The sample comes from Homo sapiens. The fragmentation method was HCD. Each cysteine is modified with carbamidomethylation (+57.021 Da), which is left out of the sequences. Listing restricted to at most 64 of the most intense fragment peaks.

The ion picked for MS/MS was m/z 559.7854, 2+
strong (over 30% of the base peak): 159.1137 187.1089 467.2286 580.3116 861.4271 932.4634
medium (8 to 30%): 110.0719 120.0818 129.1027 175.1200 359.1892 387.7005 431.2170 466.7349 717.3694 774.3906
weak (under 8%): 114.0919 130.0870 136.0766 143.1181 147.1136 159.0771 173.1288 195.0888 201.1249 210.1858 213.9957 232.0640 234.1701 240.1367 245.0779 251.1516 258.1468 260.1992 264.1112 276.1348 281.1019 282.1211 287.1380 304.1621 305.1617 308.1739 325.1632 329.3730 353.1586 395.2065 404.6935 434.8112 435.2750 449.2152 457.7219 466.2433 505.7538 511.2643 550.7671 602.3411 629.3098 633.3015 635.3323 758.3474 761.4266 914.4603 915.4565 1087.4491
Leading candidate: SVASGHLYER
Confidence in the match: very strong
Mods: none | Chemical formula: C48H75N15O16 | Calculated mass: 1117.5516 Da | Error: +4.1 ppm | Explained intensity: 83% | Bond coverage: 8 of 9
Peaks accounted for: 175.12 (y1) | 304.16 (y2) | 467.23 (y3) | 580.31 (y4) | 717.37 (y5) | 359.19 (y5++) | 774.39 (y6) | 387.70 (y6++) | 861.43 (y7) | 431.22 (y7++) | 932.46 (y8) | 466.73 (y8++) | 187.11 (b2) | 258.15 (b3) | 287.14 (y2-NH3) | 449.22 (y3-H2O) | 914.46 (y8-H2O) | 240.14 (b3-H2O) | 159.11 (a2) | 159.08 (internal AS) | 195.09 (internal GH) | 251.15 (internal HL) | 264.11 (internal SGH-H2O) | 282.12 (internal SGH) | 308.17 (internal GHL) | 353.16 (internal ASGH) | 395.21 (internal SGHL) | 110.07 (Imm-H) | 136.08 (Imm-Y) | 915.46 (y8-H2O M+1)